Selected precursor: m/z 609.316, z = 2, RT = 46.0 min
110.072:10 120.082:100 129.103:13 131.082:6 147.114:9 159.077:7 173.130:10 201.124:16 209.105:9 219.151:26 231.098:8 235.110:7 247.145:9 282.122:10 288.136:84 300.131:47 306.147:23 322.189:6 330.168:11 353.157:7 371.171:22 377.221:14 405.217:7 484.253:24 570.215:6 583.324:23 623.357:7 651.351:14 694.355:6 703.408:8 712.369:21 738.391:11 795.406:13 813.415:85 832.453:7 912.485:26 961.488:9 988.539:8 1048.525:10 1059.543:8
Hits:
#1 ASFVTEVLAHSG: firm
Modifications: none; Elemental formula: C54H84N14O18; Explained intensity: 85%; Bond coverage: 8 of 11; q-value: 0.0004; Precursor neutral mass: 1216.617 Da; Cleavage: one end was not made by the enzyme; Order not fixed by the main ion series: A1-S2, H10-G12
Fragment ions:
imm H: 110.072
imm F: 120.082
a2: 131.082
b2: 159.077
int VT-CO: 173.130
int VT: 201.124
int AH: 209.105
int FV-CO: 219.151
int TE: 231.098
int SF: 235.110
int FV: 247.145
y3-H2O: 282.122
b3-H2O: 288.136
y3: 300.131
b3: 306.147
int LAH: 322.189
int VTE: 330.168
y4-H2O: 353.157
y4: 371.171
a4: 377.221
b4: 405.217
y5: 484.253
y6: 583.324
y7-H2O: 694.355
y7: 712.369
y8-H2O: 795.406
y8: 813.415
y9: 912.485

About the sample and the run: Instrument used: Orbitrap Fusion ETD. Fragmentation used: HCD. These are synthetic peptides, not a digest.